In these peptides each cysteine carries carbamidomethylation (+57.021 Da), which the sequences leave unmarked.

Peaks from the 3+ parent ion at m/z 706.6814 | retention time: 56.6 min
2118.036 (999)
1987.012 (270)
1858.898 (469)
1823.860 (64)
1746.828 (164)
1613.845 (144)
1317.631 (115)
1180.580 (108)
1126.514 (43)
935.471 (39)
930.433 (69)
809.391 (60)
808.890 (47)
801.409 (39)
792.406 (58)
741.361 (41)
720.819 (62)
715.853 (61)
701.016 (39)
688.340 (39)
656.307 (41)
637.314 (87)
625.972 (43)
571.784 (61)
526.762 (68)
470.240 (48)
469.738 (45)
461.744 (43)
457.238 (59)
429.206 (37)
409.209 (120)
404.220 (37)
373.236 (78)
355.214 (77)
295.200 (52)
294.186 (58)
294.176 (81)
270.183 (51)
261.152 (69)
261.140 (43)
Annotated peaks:
| m/z | ion |
|---|---|
| 270.183 | int(GLV) |
| 294.186 | y2+ |
| 355.214 | b3-H2O+ |
| 404.220 | y7++ |
| 409.209 | y3+ |
| 469.738 | b8++ |
| 470.240 | b8++ M+1 |
| 526.762 | b9++ |
| 637.314 | y5+ |
| 656.307 | b11++ |
| 688.340 | b6+ |
| 701.016 | prec-NH3+++ |
| 715.853 | y12++ |
| 741.361 | b13++ |
| 801.409 | b7+ |
| 808.890 | y14++ |
| 809.391 | y14++ M+1 |
| 935.471 | y8+ |
| 1180.580 | y10+ |
| 1317.631 | y11+ |
| 1858.898 | y16+ |
| 1987.012 | y17+ |
| 2118.036 | prec+ |
Assignment: MKLEADLHNMQGLVEDFK (99%)
Modifications: none
Error: -2.9 ppm
Explained intensity: 72%
Backbone bonds with an ion: 12 of 17
Residues whose order the peaks leave open: L3-E4, A5-D6, G12-L13, V14-E15, F17-K18

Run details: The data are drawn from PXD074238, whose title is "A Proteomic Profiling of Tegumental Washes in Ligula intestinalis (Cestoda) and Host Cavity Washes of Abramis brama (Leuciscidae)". Sample details: extract: PBS wash with protease inhibitors. The proteins were cleaved with trypsin. Instrument: timsTOF Pro.